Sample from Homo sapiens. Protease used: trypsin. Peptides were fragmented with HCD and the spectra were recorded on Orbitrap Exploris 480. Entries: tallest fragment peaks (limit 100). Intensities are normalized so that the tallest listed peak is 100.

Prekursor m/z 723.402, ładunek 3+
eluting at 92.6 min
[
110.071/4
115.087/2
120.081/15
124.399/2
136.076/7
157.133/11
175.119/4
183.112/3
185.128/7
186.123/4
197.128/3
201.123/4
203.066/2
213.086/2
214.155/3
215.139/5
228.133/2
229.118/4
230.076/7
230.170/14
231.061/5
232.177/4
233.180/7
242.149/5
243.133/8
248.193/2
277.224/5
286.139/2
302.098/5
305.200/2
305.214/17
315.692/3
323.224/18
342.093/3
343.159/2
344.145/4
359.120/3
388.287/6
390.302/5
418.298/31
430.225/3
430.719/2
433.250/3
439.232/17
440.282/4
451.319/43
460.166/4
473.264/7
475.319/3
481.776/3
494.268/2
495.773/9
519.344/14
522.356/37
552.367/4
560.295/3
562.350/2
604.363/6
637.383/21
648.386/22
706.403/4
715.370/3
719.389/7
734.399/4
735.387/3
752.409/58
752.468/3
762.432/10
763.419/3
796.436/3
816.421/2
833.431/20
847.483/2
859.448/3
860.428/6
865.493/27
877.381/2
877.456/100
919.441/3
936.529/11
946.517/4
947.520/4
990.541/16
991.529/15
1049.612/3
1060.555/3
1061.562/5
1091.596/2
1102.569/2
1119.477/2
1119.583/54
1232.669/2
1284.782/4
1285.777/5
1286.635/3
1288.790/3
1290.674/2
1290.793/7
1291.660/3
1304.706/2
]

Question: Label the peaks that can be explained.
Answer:
m/z 451.319: y1
m/z 522.356: y2
m/z 637.383: y3
m/z 752.409: y4
m/z 865.493: y5
m/z 433.250: y5 2+
m/z 936.529: y6
m/z 1049.612: y7
m/z 418.298: b1
m/z 519.344: b2
m/z 648.386: b3
m/z 762.432: b4
m/z 877.456: b5
m/z 990.541: b6
m/z 1119.583: b7
m/z 1232.669: b8
m/z 734.399: y4-H2O
m/z 735.387: y4-NH3
m/z 847.483: y5-H2O
m/z 816.421: y12-H2O 2+
m/z 859.448: b5-H2O
m/z 860.428: b5-NH3
m/z 390.302: a1
m/z 157.133: int(IA-CO)
m/z 185.128: int(IA)
m/z 201.123: int(DI-CO)
m/z 203.066: int(DD-CO)
m/z 215.139: int(IQ(+0.98)-CO)
m/z 229.118: int(DI)
m/z 230.076: int(ND)
m/z 231.061: int(DD)
m/z 243.133: int(IQ(+0.98))
m/z 302.098: int(DDA)
m/z 343.159: int(NDI)
m/z 344.145: int(LDD)
m/z 359.120: int(END)
m/z 460.166: int(TEND)
m/z 305.214: cleaved tag

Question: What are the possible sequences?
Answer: {"(+304.21)-ITENDIQ(+0.98)IALDDAK(+304.21)": "99%"}

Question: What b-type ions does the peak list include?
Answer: b1, b2, b3, b4, b5, b6, b7 and b8.

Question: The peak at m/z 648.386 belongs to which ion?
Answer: Assignment for m/z 648.386: b3, i.e. the first 3 residues (ITE), charge 1+.

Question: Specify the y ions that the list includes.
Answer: y1, y2, y3, y4, y5, y6 and y7.